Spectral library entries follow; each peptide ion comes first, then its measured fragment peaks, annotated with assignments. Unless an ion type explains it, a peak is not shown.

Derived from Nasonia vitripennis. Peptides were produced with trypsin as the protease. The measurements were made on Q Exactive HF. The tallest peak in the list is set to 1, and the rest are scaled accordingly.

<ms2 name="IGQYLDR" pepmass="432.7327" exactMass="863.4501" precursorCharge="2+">
<mzs>84.045 86.097 101.071 136.075 143.118 171.113 175.119 186.087 290.144 292.130 299.172 338.672 403.232 566.292 677.324 694.350 751.372</mzs>
<intensities>0.05 1.00 0.10 0.21 0.03 0.06 0.17 0.02 0.04 0.03 0.03 0.05 0.06 0.12 0.02 0.03 0.10</intensities>
<ann>"imm(Q-NH3)" "imm(L/I)" "imm(Q)" "imm(Y)" "a2" "b2" "y1" "internal GQ" "y2" "internal QY" "b3" "y5-H2O++" "y3" "y4" "y5-NH3" "y5" "y6"</ann>
</ms2>
Confidence in the match: very strong

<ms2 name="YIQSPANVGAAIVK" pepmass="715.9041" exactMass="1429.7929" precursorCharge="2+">
<mzs>101.071 129.102 130.086 136.075 141.102 147.112 169.097 185.128 188.103 198.086 216.098 228.134 242.150 246.181 249.159 277.154 283.139 329.180 382.207 405.211 430.298 461.764 470.285 492.243 558.358 568.824 657.428 771.469 842.503 939.560 1026.590 1136.636 1137.629 1154.657</mzs>
<intensities>0.28 0.27 0.07 0.66 0.03 0.23 0.02 0.08 0.07 0.09 0.21 0.07 0.09 0.09 1.00 0.28 0.08 0.03 0.04 0.22 0.03 0.02 0.17 0.08 0.27 0.20 0.09 0.09 0.04 0.80 0.55 0.03 0.21 0.24</intensities>
<ann>"imm(Q)" "y1-H2O" "y1-NH3" "imm(Y)" "internal PA-CO" "y1" "internal PA" "internal AI" "internal QS-CO" "internal QS-H2O" "internal QS" "internal VGA" "internal IQ" "y2" "a2" "b2" "internal PAN" "internal IQS" "internal PANV" "b3" "y4" "y10-NH3++" "y10++" "b4" "y6" "y12-H2O++" "y7" "y8" "y9" "y10" "y11" "y12-H2O" "y12-NH3" "y12"</ann>
</ms2>
Confidence in the match: very strong

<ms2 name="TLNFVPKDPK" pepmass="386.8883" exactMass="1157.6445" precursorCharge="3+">
<mzs>84.081 86.097 87.055 101.107 120.081 129.102 130.086 147.112 187.144 197.128 215.139 226.154 228.134 234.123 244.165 262.118 329.180 341.181 361.186 375.201 440.247 448.254 476.244 584.338 683.406</mzs>
<intensities>0.17 0.19 0.03 0.04 0.42 0.29 0.07 0.23 0.98 0.01 0.17 0.29 0.04 0.13 1.00 0.15 0.04 0.48 0.12 0.04 0.07 0.01 0.03 0.13 0.01</intensities>
<ann>"imm(K-NH3)" "imm(L/I)" "imm(N)" "imm(K)" "imm(F)" "y1-H2O" "y1-NH3" "y1" "a2" "b2-H2O" "b2" "y2-H2O" "internal LN" "internal NF-CO" "y2" "internal NF" "b3" "y3-H2O" "internal NFV" "internal LNF" "internal VPKD" "a4" "b4" "y5" "y6"</ann>
</ms2>
Confidence in the match: very strong

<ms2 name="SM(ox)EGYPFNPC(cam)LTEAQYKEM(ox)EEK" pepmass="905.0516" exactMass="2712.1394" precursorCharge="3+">
<mzs>217.063 217.132 235.074 245.127 258.088 276.155 277.084 300.119 334.105 346.104 357.138 359.170 364.116 371.172 403.125 421.138 492.205 520.200 552.231 556.205 566.188 584.197 663.265 681.274 729.335 809.371 854.395 877.392 886.394 911.416 934.413 943.417 972.432 1033.478 1056.471 1056.966 1065.476 1083.468 1100.493 1107.528 1115.002 1147.008 1171.527 1175.527 1240.045 1300.568 1337.617 1401.615 1514.708 1674.724 1707.786 1771.790 1885.816</mzs>
<intensities>0.04 0.09 0.40 0.14 0.06 0.06 0.07 0.09 0.05 0.04 0.09 0.41 0.17 0.05 0.08 0.27 0.07 0.10 0.06 0.38 0.11 0.16 0.04 0.10 0.06 0.09 0.13 0.04 0.38 0.07 0.04 0.24 0.10 0.32 0.07 0.13 1.00 0.04 0.07 0.07 0.05 0.11 0.15 0.09 0.08 0.11 0.07 0.17 0.07 0.04 0.12 0.34 0.04</intensities>
<ann>"b2-H2O" "internal PF-CO" "b2" "internal PF" "internal PC(cam)" "y2" "internal M(ox)E" "b3-CH4SO" "internal M(ox)EG" "b3-H2O" "b4-CH4SO" "internal PFN" "b3" "internal PC(cam)L" "b4-H2O" "b4" "internal EAQY" "b5-CH4SO" "y4" "a5" "b5-H2O" "b5" "y5-H2O" "y5" "internal PFNPC(cam)L" "y6" "y14-CH4SO++" "y14-H2O++" "y14++" "y15-CH4SO++" "y15-H2O++" "y15++" "y7" "y17-CH4SO++" "y17-H2O++" "y17-NH3++" "y17++" "y8-NH3" "y8" "y9-CH4SO" "y18-CH4SO++" "y18++" "y9" "y19++" "y20++" "y10" "y11-CH4SO" "y11" "y12" "y13" "y14-CH4SO" "y14" "y15"</ann>
</ms2>
Confidence in the match: very strong

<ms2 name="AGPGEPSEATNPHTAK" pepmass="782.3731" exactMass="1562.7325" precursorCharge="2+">
<mzs>127.087 129.102 147.113 155.081 173.092 212.103 218.150 226.119 235.117 255.145 283.139 284.123 295.140 313.150 319.197 341.145 384.187 394.170 412.181 456.256 535.298 553.308 567.778 576.784 667.348 718.343 725.303 768.400 773.366 839.438 968.483 1055.509 1134.555 1135.539 1152.562 1281.603 1338.623</mzs>
<intensities>0.01 0.01 0.01 0.09 0.03 0.03 0.03 0.01 0.01 0.01 0.06 0.34 0.03 0.02 0.05 0.07 0.08 0.14 0.24 0.02 0.01 0.18 0.01 0.09 0.04 0.21 0.01 0.06 0.04 0.09 0.05 0.05 0.09 0.06 1.00 0.02 0.04</intensities>
<ann>"internal GP-CO" "y1-H2O" "y1" "internal GP" "internal AT" "internal NP" "y2" "b3" "internal PH" "a4" "b4" "internal PGE" "internal TNP-H2O" "internal TNP" "y3" "internal GPGE" "a5" "b5-H2O" "b5" "y4" "y5-H2O" "y5" "y11-H2O++" "y11++" "y6" "y14++" "b8" "y7" "precursor-H2O++" "y8" "y9" "y10" "y11-H2O" "y11-NH3" "y11" "y12" "y13"</ann>
</ms2>
Confidence in the match: very strong

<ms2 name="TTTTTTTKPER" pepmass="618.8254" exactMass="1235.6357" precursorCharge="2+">
<mzs>175.107 185.091 203.103 286.139 401.215 467.248 517.777 568.303 630.366 731.402 832.450 933.497 1034.544</mzs>
<intensities>0.39 0.52 0.44 0.36 0.52 0.30 0.53 0.38 0.32 1.00 0.98 0.91 0.97</intensities>
<ann>"a2" "b2-H2O" "b2" "b3-H2O" "y3" "b9++" "y9++" "y10++" "y5" "y6" "y7" "b9" "y9"</ann>
</ms2>
Confidence in the match: very strong